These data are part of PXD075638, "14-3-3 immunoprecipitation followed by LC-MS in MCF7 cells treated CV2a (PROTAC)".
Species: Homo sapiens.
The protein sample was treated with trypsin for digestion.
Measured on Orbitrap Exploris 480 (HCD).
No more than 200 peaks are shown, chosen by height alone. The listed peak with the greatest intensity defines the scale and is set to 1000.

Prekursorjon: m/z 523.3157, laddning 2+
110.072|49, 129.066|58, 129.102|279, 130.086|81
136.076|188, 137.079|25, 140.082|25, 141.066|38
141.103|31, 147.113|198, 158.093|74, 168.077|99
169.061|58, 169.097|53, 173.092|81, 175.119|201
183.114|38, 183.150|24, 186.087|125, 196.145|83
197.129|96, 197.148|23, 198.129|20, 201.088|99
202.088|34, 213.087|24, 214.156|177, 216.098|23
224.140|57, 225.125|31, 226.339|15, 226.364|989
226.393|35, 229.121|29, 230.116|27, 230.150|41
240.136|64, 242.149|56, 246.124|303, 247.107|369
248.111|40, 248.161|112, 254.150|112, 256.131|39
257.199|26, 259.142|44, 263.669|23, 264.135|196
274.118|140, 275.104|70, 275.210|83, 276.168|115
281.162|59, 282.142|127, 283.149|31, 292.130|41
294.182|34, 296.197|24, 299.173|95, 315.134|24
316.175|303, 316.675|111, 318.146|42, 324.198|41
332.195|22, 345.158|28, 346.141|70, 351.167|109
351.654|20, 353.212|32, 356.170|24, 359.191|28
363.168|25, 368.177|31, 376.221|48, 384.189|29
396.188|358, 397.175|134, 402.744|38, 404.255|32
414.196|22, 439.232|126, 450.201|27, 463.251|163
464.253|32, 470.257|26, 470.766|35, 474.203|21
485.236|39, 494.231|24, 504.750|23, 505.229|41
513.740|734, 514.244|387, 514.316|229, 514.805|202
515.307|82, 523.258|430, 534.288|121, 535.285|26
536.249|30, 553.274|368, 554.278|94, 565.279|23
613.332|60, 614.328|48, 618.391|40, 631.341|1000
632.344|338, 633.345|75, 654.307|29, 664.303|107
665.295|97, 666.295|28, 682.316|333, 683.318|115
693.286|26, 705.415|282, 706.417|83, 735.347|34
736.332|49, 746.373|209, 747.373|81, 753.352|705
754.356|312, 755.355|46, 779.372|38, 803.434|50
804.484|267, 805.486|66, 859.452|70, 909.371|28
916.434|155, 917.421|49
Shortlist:
1) QLVSTLEKK (0.90)
Modifications: none; Theoretical neutral mass: 1044.6179 Da; Error: -1.0 ppm; Intensity explained: 15%; Cleavages seen: 6 of 8; Observed mass: 1044.617 Da; Stretches of unproven order: Q1-L2, T5-L6
Fragment ions: y1-H2O 129.102, y1-NH3 130.086, y1 147.113, a2 214.156, b2-H2O 224.140, b2-NH3 225.125, b2 242.149, y2-H2O 257.199, y2 275.210, b3-NH3 324.198, y6++ 353.212, y7++ 402.744, y3 404.255, parent-H2O++ 514.316, parent-NH3++ 514.805, parent-NH3++ 13C 515.307, y5 618.391, y6 705.415, y6 13C 706.417, y7 804.484, y7 13C 805.486
Apparently also in the isolation window: QGLDPASQTK (2+, m/z 522.77): b2 186.087, y2 248.161, b3 299.173, y3 376.221, b4 414.196, y4 463.251, y5 534.288, y6 631.341, y7 746.373, y8 859.452